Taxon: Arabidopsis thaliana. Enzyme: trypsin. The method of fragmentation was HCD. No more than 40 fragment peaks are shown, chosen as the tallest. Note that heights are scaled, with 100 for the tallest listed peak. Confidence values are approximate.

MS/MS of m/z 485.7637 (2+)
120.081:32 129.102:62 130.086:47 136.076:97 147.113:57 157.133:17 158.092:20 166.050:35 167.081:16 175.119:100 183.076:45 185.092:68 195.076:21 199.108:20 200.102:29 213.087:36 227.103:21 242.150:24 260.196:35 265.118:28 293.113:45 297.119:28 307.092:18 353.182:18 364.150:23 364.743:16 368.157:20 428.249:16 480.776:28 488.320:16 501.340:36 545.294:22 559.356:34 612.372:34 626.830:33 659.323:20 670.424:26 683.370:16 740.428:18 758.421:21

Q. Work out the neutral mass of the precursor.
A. 969.513 Da, from (m/z − 1.00728) × 2.

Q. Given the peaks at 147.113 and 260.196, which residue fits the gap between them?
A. The residue matching the gap of 113.083 is leucine or isoleucine (L/I), residue mass 113.084.

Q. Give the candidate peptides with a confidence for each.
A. DPEQGALLK - 0.99

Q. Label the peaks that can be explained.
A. 129.10 [y1-18], 130.09 [y1-17], 147.11 [y1], 185.09 [a2], 195.08 [b2-18], 213.09 [b2], 242.15 [internal GAL], 260.20 [y2], 428.25 [y8^2], 501.34 [y5], 612.37 [y6-17], 740.43 [y7-18]

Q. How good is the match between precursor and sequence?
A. Taking 485.7638 as the calculated m/z, the error equals -0.3 ppm.

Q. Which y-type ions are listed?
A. y1, y2, y5 and y8.

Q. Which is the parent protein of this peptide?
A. Chlorophyll a-b binding protein CP26, chloroplastic (LHCB5, Q9XF89), residues 214 to 222 (shared; other genes: 2).